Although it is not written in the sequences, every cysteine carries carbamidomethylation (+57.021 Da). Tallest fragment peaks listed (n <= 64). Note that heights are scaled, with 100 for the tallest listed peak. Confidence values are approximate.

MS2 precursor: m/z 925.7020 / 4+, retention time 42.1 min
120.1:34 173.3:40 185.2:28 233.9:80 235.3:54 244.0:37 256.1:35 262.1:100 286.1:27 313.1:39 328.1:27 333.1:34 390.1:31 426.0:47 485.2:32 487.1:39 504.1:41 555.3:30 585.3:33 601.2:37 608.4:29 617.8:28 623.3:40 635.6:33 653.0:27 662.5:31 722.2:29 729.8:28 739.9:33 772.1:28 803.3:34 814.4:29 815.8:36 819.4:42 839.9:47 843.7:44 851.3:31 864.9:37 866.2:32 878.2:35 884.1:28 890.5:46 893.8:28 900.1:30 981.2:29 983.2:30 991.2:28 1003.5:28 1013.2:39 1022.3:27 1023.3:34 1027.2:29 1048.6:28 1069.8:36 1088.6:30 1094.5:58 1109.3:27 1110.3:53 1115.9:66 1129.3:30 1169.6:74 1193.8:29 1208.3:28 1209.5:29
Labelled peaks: y4 (487.1), y7 +ELH (866.2), y9 +GV (1022.3), y10 +S (1109.3), y29^3 (893.8), y33^3 (1027.2), b2 +NF (262.1), b3 +A (333.1), y3 or b4 (390.1), b11-H2O or b23-H2O^2 (1003.5), Imm-F (120.1)
Ranked matches:
  NFAGSSGLDGDSSGATATAASVVAAAAALVSGVELHPHFS (fairly confident)
Molecular formula: C159H247N45O57 | Calculated mass: 3698.7812 Da | Share of listed intensity explained: 17% | Bonds covered: 8 of 39 | Protein match: Longitudinals lacking protein, isoforms A/B/D/L (lola, Q7KQZ4) | Taxon: Drosophila melanogaster | Measured neutral mass: 3698.779 Da | Order not shown by the fragments: N1-F2, G4-G7, L8-D11, S12-V30, G32-V33, E34-H36, P37-S40

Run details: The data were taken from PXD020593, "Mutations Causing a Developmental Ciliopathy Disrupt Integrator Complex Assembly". Species listed for the study: Drosophila melanogaster and Homo sapiens. Conditions of this sample: strain: S2. Proteins were cut into peptides with trypsin. Source instrument: Orbitrap Fusion. Fragment masses are of low resolution, good to about 0.5 m/z.